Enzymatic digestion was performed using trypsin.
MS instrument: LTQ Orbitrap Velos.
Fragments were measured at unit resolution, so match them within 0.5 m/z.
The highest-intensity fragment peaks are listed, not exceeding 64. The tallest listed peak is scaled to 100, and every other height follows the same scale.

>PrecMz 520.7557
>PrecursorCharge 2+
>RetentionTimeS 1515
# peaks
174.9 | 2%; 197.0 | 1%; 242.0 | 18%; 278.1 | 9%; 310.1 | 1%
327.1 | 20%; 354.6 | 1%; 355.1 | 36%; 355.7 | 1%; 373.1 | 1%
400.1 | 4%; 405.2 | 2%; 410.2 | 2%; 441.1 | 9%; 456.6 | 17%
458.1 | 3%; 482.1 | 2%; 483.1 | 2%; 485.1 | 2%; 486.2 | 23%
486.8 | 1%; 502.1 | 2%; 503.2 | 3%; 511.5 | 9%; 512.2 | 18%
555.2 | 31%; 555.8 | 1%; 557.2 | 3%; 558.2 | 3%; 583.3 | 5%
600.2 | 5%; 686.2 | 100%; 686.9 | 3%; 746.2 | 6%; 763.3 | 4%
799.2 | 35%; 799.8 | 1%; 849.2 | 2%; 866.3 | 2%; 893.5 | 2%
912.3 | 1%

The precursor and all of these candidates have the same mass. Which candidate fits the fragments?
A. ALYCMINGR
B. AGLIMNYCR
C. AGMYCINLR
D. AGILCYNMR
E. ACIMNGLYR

B.

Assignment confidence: 99%
Peak labels: b3 = 242.0; y2 = 278.1; a4 = 327.1; b4 = 355.1; y6^2+ = 400.1; y3 = 441.1; y7^2+ = 456.6; a5 = 458.1; y8^2+ = 485.1; b5 = 486.2; prec-H2O^2+ = 511.5; y4 = 555.2; b6-NH3 = 583.3; b6 = 600.2; y5 = 686.2; b7-NH3 = 746.2; b7 = 763.3; y6 = 799.2; b8-NH3 = 849.2; b8 = 866.3